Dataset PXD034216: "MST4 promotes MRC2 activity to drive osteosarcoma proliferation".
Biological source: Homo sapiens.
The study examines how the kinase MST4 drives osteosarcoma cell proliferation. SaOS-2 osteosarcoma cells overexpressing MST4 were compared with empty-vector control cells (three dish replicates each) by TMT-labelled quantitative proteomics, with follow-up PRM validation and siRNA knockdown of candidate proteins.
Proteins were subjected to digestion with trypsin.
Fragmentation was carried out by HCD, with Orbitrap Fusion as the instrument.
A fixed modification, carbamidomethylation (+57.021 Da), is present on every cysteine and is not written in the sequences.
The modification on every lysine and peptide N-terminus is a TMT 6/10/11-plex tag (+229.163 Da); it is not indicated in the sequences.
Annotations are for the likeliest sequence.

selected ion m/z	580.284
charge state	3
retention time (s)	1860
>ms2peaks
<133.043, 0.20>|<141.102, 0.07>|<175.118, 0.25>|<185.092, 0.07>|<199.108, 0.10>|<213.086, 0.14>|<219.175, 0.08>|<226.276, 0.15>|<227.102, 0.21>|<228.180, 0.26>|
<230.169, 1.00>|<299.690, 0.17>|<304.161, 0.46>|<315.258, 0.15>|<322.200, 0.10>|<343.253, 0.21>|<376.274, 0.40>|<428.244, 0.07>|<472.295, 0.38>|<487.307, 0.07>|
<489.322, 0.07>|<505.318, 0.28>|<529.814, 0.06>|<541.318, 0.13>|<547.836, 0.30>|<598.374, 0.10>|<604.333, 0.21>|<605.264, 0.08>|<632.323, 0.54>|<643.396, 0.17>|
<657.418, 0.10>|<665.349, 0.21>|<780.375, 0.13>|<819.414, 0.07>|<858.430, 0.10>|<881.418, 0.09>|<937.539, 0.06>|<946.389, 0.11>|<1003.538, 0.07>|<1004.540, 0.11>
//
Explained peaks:
imm(C(cam)): 133.043
whole tag: 230.169
a1: 315.258
b1: 343.253
y1: 376.274
b2: 472.295
y2-18: 487.307
y2: 505.318
a3: 604.333
b3: 632.323
y3: 665.349
y4: 780.375
b5: 858.430
y5: 881.418
Likeliest peptide: LECPETDCEK, 0.99
Theoretical neutral mass: 1737.8319 Da; Share of listed intensity explained: 53%; Backbone bonds with an ion: 8 of 9; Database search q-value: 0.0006; Neutral mass: 1737.830 Da